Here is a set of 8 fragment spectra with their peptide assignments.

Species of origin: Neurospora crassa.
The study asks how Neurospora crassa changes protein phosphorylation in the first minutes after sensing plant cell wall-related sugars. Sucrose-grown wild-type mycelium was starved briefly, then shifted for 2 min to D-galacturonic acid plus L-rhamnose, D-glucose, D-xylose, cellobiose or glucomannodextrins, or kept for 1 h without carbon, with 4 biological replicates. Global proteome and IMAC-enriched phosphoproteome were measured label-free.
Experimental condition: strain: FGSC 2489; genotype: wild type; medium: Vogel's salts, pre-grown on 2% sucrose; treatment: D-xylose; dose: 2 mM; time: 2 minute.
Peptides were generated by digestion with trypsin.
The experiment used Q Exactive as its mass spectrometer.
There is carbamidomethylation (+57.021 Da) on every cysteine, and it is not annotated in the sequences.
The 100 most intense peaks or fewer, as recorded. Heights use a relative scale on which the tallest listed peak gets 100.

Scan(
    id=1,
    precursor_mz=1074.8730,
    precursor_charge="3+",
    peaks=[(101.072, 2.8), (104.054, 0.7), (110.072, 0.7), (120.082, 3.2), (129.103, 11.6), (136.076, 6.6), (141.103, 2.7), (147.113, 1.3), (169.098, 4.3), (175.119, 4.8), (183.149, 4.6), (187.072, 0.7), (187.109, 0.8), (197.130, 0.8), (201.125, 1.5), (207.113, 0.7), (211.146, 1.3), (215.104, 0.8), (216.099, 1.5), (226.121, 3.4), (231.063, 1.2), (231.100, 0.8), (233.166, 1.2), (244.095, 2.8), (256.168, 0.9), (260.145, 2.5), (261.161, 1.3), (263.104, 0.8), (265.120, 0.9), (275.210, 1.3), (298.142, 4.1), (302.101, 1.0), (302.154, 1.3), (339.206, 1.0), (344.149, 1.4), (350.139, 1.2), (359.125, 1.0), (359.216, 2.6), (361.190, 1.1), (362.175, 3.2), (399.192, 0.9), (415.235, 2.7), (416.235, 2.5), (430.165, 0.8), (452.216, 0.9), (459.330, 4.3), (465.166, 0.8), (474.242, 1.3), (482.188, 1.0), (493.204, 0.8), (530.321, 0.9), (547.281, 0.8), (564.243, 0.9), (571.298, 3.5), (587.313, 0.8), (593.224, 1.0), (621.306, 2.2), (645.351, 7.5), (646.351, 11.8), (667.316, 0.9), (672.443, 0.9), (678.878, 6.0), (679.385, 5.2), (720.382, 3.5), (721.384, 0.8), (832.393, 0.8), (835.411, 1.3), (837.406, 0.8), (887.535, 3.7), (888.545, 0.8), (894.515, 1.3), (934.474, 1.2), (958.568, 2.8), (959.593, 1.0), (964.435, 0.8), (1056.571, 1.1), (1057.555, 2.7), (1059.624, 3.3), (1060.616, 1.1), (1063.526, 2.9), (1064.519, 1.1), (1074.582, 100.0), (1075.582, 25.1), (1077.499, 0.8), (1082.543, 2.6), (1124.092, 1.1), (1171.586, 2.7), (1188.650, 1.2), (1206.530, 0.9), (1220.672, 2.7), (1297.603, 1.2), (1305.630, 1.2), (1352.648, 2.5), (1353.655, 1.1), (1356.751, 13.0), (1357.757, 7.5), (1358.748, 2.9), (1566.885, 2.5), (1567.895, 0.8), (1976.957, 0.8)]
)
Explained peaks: 1356.751 y13+; 129.103 y1-H2O+; 1357.757 y13+ 13C; 136.076 imm. Y; 678.878 y13++; 679.385 y13++ 13C; 459.330 y4+; 298.142 int(PAE); 887.535 y8+; 720.382 b6+; 1059.624 y10+; 120.082 imm. F; 362.175 int(VDF); 1063.526 b9+; 101.072 imm. Q; 958.568 y9+; 359.216 b3+; 1566.885 y15+; 260.145 b2+; 621.306 b5+; 344.149 int(DVE); 275.210 y2+; 147.113 y1+; 474.242 b4+; 302.154 b5-H2O++; 835.411 b7+; 350.139 int(YAD); 934.474 b8+; 1297.603 b11+; 1188.650 y11+; 339.206 int(QPL); 302.101 int(ADD); 672.443 y6+; 530.321 y10++; 399.192 int(PAET); 888.545 y8+ 13C; 721.384 b6+ 13C; 1567.895 y15+ 13C; 465.166 int(YADD); 104.054 imm. M
Best candidate: MKVDFVDVEYADDQPLPAETASQNVALKK isolated at M+1 (98%)
Modified residues: none | Residues the ladder does not order: M1-K2, Y10-A11, D12-Q14, P15-L16, P17-A18, S22-Q23, N24-V25, A26-L27

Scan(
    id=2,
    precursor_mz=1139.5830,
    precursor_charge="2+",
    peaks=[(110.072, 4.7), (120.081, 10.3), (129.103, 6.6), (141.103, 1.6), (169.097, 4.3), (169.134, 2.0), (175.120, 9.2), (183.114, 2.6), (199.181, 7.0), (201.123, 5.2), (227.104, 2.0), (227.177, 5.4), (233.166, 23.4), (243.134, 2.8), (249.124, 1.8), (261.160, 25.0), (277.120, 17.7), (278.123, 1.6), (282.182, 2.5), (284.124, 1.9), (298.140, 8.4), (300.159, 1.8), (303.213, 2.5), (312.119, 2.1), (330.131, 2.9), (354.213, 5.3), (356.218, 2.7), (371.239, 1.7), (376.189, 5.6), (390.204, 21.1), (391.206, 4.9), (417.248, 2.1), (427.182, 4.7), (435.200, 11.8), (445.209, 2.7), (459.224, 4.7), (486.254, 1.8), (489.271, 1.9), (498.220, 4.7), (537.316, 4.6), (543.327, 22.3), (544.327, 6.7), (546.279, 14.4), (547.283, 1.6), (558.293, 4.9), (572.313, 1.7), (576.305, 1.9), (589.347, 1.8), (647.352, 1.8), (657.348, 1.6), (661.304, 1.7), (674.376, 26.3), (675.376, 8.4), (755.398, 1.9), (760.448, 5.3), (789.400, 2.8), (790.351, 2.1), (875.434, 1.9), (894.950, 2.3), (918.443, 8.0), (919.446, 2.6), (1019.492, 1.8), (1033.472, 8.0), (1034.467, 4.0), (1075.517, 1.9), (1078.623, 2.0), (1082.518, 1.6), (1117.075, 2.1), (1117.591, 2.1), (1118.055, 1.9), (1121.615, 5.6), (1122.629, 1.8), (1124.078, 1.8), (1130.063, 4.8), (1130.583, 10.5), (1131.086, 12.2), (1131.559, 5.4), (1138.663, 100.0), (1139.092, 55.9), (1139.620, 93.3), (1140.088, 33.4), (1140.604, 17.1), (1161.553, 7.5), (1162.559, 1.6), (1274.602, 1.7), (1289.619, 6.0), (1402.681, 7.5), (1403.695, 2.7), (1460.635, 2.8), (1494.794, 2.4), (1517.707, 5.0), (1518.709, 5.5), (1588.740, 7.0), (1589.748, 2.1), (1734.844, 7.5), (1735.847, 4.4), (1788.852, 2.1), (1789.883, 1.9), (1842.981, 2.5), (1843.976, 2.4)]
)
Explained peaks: 674.376 y5+; 261.160 b2+; 233.166 a2+; 390.204 b3+; 277.120 int(FE); 1131.086 p-NH3++ 13C; 1130.583 p-NH3++; 120.081 imm. F; 675.376 y5+ 13C; 1033.472 y8+; 918.443 y7+; 1161.553 y9+; 1402.681 y11+; 1588.740 y13+; 129.103 y1-H2O+; 1289.619 y10+; 376.189 int(FEV); 1518.709 y12+ 13C; 201.123 int(SL); 1517.707 y12+; 391.206 int(SFR); 558.293 b5-H2O+; 1130.063 p-H2O++; 110.072 imm. H; 537.316 y4+; 1034.467 y8+ 13C; 789.400 y6+; 1403.695 y11+ 13C; 919.446 y7+ 13C; 183.114 int(SL-H2O); 303.213 y2+; 894.950 y15++; 1788.852 y15+; 1589.748 y13+ 13C; 576.305 b5+; 875.434 b8+; 489.271 b4+; 249.124 int(FE-CO); 1162.559 y9+ 13C; 1082.518 y18++; 278.123 int(FE) 13C; 657.348 y5-NH3+
Best candidate: IFEVSLADLQKDEDHSFRK isolated at M+1 (99%)
Modified residues: none | Residues the ladder does not order: S16-F17, R18-K19

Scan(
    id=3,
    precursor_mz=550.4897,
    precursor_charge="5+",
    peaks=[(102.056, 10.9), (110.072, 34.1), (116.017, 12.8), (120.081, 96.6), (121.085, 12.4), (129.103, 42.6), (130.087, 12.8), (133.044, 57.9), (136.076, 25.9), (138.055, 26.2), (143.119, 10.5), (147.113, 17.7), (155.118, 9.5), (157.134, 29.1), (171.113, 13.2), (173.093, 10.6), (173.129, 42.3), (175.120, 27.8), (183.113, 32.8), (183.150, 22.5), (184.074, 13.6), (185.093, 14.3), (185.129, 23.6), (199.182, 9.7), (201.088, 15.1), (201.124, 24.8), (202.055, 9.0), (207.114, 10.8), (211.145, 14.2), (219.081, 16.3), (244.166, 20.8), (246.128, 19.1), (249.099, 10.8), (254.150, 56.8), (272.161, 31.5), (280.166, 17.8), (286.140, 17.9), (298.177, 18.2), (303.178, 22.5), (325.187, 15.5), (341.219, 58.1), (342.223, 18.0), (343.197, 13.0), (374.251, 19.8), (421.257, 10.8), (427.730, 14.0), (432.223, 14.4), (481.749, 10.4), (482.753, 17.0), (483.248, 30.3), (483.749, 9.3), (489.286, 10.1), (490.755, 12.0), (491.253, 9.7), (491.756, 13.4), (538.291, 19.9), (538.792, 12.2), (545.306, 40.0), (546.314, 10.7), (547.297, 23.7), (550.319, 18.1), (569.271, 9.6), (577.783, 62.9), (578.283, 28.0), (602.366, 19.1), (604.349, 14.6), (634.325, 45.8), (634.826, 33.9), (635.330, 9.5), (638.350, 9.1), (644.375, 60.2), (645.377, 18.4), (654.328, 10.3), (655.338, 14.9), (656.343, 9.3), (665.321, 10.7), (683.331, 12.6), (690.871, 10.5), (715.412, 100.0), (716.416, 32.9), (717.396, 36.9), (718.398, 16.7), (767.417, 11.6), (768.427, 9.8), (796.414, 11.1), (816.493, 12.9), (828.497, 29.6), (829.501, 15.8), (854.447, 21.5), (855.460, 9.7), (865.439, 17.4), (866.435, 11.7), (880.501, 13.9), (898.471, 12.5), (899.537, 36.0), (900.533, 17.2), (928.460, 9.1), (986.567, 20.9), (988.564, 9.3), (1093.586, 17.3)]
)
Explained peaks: 577.783 y10++; 133.044 imm. C(cam); 634.325 y11++; 129.103 y1-H2O+; 717.396 y6+; 110.072 imm. H; 634.826 y11++ 13C; 483.248 y8-NH3++; 578.283 y10++ 13C; 201.124 y2-NH3+; 547.297 b10++; 183.150 a2+; 854.447 y7+; 538.291 b10-H2O++; 374.251 y3+; 602.366 y5+; 298.177 b3+; 286.140 int(LGD); 280.166 b3-H2O+; 147.113 y1+; 1093.586 b10+; 482.753 y8-H2O++; 718.398 y6+ 13C; 211.145 b2+; 427.730 y7++; 491.756 y8++; 130.087 y1-NH3+; 683.331 int(PRPNMS); 538.792 b10-H2O++ 13C; 690.871 y12++; 489.286 y4+; 569.271 y10-NH3++; 635.330 y11++ 13C2; 483.749 y8-NH3++ 13C
Best candidate: LPSIPRPNMSICILGDQHDIDRAK isolated at M+2 (99%)
Modified residues: only the fixed ones | Residues the ladder does not order: L1-P2, I4-S10, I11-C12, G15-D16, R22-A23

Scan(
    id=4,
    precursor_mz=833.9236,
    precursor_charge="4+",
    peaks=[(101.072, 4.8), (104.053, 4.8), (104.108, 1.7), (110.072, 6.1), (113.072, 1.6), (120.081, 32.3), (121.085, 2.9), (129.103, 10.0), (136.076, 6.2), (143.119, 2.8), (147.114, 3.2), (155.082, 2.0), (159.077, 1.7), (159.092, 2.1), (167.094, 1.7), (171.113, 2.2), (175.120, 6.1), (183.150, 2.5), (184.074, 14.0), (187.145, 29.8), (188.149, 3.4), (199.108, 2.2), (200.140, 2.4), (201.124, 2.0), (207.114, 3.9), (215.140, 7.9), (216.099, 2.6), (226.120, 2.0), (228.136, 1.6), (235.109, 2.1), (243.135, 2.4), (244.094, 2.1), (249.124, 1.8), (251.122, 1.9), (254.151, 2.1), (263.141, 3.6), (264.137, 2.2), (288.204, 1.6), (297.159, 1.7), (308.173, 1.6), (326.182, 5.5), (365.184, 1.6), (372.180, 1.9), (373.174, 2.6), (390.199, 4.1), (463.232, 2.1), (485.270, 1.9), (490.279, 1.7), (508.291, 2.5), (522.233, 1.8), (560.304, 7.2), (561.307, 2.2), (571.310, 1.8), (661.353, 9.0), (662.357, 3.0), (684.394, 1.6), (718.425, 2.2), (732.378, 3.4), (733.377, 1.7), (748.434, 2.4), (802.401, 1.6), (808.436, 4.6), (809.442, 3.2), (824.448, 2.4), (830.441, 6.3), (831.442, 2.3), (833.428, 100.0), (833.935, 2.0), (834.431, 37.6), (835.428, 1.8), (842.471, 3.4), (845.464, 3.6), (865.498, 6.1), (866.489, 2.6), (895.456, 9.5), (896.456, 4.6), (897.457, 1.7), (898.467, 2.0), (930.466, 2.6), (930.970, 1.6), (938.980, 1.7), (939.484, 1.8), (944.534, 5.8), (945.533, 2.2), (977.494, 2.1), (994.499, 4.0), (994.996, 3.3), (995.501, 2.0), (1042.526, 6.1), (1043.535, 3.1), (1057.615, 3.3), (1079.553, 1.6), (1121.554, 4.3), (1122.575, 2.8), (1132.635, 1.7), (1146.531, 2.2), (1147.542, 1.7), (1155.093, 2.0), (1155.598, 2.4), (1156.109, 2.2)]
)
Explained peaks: 120.081 imm. F; 129.103 y1-H2O+; 895.456 y8+; 661.353 y6+; 560.304 y5+; 110.072 imm. H; 1042.526 y9+; 104.053 imm. M; 101.072 imm. Q; 896.456 y8+ 13C; 390.199 y3+; 994.499 b18++; 842.471 b8+; 994.996 b18++ 13C; 147.114 y1+; 1043.535 y9+ 13C; 662.357 y6+ 13C; 121.085 imm. F 13C; 373.174 y3-NH3+; 930.466 b17++; 200.140 b2+; 824.448 b8-H2O+; 561.307 y5+ 13C; 159.092 imm. W; 995.501 b18++ 13C2; 372.180 int(LEE); 485.270 y4-H2O+; 571.310 b5+; 897.457 y8+ 13C2; 930.970 b17++ 13C; 1079.553 b20++; 684.394 b6+
Best candidate: AKLEELGTPGPWNHITDQIGMFSFTGLNEK isolated at M+2 (99%)
Modified residues: none | Residues the ladder does not order: A1-K2, L3-E5, G7-T8, P9-D17, I19-G20, S23-F24, G26-L27, N28-E29

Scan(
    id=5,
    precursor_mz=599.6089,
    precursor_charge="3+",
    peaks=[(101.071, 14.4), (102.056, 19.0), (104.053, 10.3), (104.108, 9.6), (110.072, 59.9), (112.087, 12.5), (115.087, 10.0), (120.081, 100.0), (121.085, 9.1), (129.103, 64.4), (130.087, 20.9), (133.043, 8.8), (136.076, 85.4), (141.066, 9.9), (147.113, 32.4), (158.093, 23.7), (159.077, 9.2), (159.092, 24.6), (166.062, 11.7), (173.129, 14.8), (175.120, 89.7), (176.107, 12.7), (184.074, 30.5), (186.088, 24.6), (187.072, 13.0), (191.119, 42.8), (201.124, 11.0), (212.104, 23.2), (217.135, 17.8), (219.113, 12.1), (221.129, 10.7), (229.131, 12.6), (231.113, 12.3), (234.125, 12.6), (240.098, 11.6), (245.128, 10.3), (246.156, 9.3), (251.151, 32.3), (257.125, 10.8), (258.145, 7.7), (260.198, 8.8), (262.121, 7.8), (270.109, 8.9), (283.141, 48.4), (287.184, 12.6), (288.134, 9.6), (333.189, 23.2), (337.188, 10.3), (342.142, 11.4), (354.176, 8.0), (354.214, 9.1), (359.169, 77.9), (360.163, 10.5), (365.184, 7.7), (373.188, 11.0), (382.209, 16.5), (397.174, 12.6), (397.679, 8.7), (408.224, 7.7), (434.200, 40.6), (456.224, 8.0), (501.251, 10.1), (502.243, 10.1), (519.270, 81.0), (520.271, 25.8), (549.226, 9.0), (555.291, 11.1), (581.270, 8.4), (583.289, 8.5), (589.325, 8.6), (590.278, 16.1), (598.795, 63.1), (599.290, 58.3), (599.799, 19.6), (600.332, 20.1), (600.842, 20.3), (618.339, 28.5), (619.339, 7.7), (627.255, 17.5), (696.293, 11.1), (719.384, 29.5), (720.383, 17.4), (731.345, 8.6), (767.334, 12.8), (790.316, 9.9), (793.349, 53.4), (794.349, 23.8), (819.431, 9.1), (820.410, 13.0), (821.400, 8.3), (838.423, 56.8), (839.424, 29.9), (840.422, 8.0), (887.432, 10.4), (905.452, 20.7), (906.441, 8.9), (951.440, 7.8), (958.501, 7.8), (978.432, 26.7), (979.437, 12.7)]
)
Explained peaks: 175.120 y1+; 136.076 imm. Y; 519.270 y4+; 110.072 imm. H; 251.151 b2+; 719.384 y6+; 618.339 y5+; 520.271 y4+ 13C; 159.092 imm. W; 158.093 y1-NH3+; 333.189 y3+; 905.452 y8+; 102.056 imm. E; 627.255 b5+; 720.383 y6+ 13C; 229.131 y2-NH3+; 112.087 imm. R-NH3; 373.188 int(VWS); 887.432 y8-H2O+; 502.243 y4-NH3+; 501.251 y4-H2O+; 790.316 b6+; 246.156 y2+; 133.043 imm. C(cam); 619.339 y5+ 13C
Best candidate: IHSECYTGETVWSAR isolated at M+1 (99%)
Modified residues: only the fixed ones | Residues the ladder does not order: I1-H2, S3-C5, G8-E9

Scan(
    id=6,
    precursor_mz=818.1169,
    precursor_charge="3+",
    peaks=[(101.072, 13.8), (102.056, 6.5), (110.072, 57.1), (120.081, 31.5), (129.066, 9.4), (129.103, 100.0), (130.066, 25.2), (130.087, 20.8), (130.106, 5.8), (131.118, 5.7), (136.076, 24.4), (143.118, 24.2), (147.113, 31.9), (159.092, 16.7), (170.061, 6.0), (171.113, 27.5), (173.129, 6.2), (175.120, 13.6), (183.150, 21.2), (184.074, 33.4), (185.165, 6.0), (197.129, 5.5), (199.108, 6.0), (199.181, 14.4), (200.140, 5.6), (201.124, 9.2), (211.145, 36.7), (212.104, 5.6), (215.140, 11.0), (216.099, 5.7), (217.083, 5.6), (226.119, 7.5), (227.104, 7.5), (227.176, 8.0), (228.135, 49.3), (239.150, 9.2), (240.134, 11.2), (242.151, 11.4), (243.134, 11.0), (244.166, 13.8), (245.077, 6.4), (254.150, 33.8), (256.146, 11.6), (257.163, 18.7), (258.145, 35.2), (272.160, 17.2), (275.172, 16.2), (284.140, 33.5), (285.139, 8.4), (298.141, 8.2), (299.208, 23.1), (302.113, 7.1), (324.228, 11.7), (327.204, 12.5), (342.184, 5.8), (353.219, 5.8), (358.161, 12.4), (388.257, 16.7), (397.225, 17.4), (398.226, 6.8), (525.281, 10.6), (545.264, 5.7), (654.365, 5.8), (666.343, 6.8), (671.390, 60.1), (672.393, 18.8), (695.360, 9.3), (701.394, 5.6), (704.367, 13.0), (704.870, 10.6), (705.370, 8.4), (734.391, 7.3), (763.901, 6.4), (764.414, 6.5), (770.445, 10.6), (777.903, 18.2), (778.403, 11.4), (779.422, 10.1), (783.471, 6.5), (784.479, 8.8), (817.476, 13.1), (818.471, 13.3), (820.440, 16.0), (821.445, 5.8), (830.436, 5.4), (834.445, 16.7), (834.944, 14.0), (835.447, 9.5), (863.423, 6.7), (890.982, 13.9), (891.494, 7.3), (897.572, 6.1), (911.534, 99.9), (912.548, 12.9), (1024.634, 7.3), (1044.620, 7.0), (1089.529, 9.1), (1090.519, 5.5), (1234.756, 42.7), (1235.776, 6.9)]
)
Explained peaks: 129.103 y1-H2O+; 671.390 y5+; 110.072 imm. H; 228.135 b3+; 258.145 y2-NH3+; 147.113 y1+; 120.081 imm. F; 171.113 b2+; 143.118 a2+; 299.208 a4+; 130.087 y1-NH3+; 672.393 y5+ 13C; 257.163 y2-H2O+; 777.903 b15++; 397.225 int(IPW); 388.257 y3+; 834.445 b16++; 159.092 imm. W; 275.172 y2+; 834.944 b16++ 13C; 890.982 b17++; 101.072 imm. Q; 704.367 b14++; 327.204 b4+; 324.228 int(LIP); 778.403 b15++ 13C; 770.445 b8+; 704.870 b14++ 13C; 525.281 int(PWLQ); 835.447 b16++ 13C2; 695.360 b14-H2O++; 784.479 y6+; 705.370 b14++ 13C2; 1044.620 y8+; 398.226 int(IPW) 13C; 102.056 imm. E; 654.365 y5-NH3+; 130.106 y1-H2O+ 13C; 200.140 a3+
Best candidate: VAGVKDTVVNEGTHFLIPWLQK isolated at M+1 (99%)
Modified residues: none | Residues the ladder does not order: V1-A2, K5-V8, V9-H14, P18-W19

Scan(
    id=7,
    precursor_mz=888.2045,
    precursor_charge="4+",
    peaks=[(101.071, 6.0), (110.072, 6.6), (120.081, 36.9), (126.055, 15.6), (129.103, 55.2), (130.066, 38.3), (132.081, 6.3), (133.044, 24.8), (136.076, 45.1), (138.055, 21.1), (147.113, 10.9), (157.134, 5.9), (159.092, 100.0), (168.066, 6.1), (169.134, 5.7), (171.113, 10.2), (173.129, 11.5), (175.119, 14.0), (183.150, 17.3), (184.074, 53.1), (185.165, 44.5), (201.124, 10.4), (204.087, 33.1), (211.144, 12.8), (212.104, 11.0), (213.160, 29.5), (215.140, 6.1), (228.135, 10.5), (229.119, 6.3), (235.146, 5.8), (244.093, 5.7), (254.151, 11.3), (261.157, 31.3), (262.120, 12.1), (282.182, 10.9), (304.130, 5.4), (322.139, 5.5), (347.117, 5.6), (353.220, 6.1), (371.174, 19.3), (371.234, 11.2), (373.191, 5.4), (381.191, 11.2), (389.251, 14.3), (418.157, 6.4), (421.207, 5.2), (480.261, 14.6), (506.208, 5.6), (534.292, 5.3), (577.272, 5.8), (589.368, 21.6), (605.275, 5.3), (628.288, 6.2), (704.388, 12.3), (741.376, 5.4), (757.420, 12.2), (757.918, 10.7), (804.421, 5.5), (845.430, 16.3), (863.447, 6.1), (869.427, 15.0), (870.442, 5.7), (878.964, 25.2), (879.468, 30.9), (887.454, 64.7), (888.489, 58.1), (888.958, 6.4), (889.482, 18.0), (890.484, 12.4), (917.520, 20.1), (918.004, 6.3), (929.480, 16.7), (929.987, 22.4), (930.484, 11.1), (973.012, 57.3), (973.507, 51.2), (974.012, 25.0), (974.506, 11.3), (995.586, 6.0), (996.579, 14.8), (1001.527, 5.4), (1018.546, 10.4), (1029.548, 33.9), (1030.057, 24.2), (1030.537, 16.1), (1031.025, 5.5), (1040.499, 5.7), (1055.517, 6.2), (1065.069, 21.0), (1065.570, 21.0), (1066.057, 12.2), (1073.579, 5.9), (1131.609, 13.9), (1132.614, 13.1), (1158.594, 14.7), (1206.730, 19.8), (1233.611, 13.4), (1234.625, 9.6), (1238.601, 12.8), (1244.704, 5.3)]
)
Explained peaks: 159.092 imm. W; 973.012 y19++; 129.103 y1-H2O+; 973.507 y19++ 13C; 136.076 imm. Y; 185.165 a2+; 1029.548 y20++; 261.157 y3+; 879.468 y17++ 13C; 213.160 b2+; 878.964 y17++; 974.012 y19++ 13C2; 133.044 imm. C(cam); 1030.057 y20++ 13C; 929.987 y18++ 13C; 589.368 y6+; 1065.069 y21++; 1065.570 y21++ 13C; 371.174 int(PLC); 929.480 y18++; 845.430 b8-H2O+; 389.251 y4+; 1233.611 b11+; 704.388 y7+; 757.420 y14++; 974.506 y19++ 13C3; 371.234 b4+; 930.484 y18++ 13C2; 147.113 y1+; 757.918 y14++ 13C; 1018.546 y10+; 1234.625 b11+ 13C; 418.157 int(CWA); 628.288 int(PLCWA); 863.447 b8+; 353.220 b4-H2O+; 101.071 imm. Q; 1073.579 b10+; 244.093 int(GAD); 870.442 y17-NH3++; 322.139 int(GTY); 304.130 int(GTY-H2O); 741.376 int(PLCWAI); 1001.527 y10-NH3+; 534.292 b5+; 421.207 int(VGTY)
Best candidate: LVGTYVETPLCWAISTGADRPEIQSVDSLKGGK isolated at M+2 (99%)
Modified residues: only the fixed ones | Residues the ladder does not order: L1-V2, G3-T4, V6-T8, P9-L10, G17-D19, R20-I23, Q24-V26, S28-L29

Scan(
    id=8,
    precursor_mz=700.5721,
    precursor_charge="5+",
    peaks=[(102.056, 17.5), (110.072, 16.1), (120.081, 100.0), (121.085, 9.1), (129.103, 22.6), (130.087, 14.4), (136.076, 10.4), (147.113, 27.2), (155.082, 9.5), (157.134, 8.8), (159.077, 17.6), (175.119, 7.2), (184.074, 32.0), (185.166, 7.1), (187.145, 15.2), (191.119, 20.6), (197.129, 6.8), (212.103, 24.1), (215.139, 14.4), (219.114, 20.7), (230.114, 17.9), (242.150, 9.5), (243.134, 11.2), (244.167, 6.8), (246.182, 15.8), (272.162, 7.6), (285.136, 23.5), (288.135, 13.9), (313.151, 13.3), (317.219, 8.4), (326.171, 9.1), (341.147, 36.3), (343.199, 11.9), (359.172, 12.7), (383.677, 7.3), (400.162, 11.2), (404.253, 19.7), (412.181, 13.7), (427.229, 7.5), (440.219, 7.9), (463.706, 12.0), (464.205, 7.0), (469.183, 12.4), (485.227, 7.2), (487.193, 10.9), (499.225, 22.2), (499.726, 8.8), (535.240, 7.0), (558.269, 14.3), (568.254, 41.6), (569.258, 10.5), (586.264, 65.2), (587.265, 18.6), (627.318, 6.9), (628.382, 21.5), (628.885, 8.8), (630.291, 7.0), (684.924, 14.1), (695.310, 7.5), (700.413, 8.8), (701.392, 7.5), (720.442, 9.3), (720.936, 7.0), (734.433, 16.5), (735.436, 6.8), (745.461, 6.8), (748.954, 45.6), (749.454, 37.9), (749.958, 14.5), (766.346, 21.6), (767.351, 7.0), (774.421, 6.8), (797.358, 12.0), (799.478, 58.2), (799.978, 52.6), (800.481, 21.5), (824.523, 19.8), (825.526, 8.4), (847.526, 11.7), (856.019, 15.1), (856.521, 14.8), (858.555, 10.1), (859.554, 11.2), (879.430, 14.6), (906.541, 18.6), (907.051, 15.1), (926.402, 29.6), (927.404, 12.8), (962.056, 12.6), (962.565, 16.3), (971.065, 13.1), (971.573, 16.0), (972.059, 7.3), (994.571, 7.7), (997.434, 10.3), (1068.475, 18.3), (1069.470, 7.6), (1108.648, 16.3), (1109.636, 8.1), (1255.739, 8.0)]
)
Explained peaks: 120.081 imm. F; 586.264 b5+; 799.478 y15++; 799.978 y15++ 13C; 748.954 y14++; 568.254 b5-H2O+; 749.454 y14++ 13C; 341.147 int(PGGE); 926.402 b9+; 147.113 y1+; 212.103 int(PGG); 285.136 b2+; 129.103 y1-H2O+; 499.225 b10++; 800.481 y15++ 13C2; 628.382 y11++; 219.114 int(AF); 191.119 int(AF-CO); 824.523 y8+; 404.253 y4+; 906.541 y17++; 587.265 b5+ 13C; 1068.475 b11+; 230.114 int(ASA); 159.077 int(AS); 102.056 imm. E; 962.565 y18-H2O++ 13C; 110.072 imm. H; 971.573 y18++ 13C; 246.182 y2+; 187.145 int(TL-CO); 856.019 y16++; 856.521 y16++ 13C; 749.958 y14++ 13C2; 130.087 y1-NH3+; 215.139 int(TL); 558.269 a5+; 684.924 y12++; 412.181 int(PGGEA); 971.065 y18++; 927.404 b9+ 13C; 962.056 y18-H2O++; 469.183 b4-H2O+; 797.358 b8+; 463.706 b9++; 343.199 int(ASAL); 243.134 int(LE); 400.162 b3+; 487.193 b4+; 569.258 b5-H2O+ 13C; 997.434 b10+; 155.082 int(PG); 242.150 int(GAL); 720.442 y13++; 121.085 imm. F 13C; 628.885 y11++ 13C; 499.726 b10++ 13C; 825.526 y8+ 13C; 317.219 y3+; 1069.470 b11+ 13C; 272.162 int(SAL); 464.205 b9++ 13C; 197.129 int(VP)
Best candidate: FHDSVPGGEAAFASALETLTGALFQRPPLISAVK isolated at M+1 (99%)
Modified residues: none | Residues the ladder does not order: F1-H2, P6-G8, F12-L16, F24-R26, P27-I30